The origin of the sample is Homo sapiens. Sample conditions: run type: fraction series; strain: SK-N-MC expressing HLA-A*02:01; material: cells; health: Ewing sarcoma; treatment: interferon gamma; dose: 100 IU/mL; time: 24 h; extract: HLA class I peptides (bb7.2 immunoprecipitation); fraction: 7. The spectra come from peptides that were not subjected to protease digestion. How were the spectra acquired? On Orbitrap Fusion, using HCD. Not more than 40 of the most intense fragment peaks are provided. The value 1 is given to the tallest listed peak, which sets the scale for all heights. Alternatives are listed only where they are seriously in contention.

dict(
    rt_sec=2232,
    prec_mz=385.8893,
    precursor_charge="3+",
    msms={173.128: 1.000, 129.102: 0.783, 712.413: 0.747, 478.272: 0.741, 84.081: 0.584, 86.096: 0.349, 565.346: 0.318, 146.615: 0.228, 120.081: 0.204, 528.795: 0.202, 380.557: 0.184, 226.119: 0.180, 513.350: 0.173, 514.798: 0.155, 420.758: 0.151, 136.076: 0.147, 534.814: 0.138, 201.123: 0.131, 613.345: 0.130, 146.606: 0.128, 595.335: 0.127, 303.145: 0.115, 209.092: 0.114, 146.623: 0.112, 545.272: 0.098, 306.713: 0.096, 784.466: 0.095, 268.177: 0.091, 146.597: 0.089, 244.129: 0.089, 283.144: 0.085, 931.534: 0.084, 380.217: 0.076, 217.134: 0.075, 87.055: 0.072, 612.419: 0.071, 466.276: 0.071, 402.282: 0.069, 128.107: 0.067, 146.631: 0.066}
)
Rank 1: SLDKFYRKV [confident]
PTMs: none | Error: +1.1 ppm | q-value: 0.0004 | Protein: Dual specificity mitogen-activated protein kinase kinase 3 (MAP2K3, P46734) | Measured neutral mass: 1154.646 Da | Order not shown by the fragments: R7-V9
Assignments:
* 84.081 = imm. K-NH3
* 86.096 = imm. L/I
* 120.081 = imm. F
* 136.076 = imm. Y
* 173.128 = a2
* 201.123 = b2
* 244.129 = DK internal
* 380.217 = precursor-NH3+++
* 402.282 = y3
* 420.758 = y6++
* 478.272 = y7++
* 534.814 = y8++
* 565.346 = y4
* 595.335 = KFYR internal
* 712.413 = y5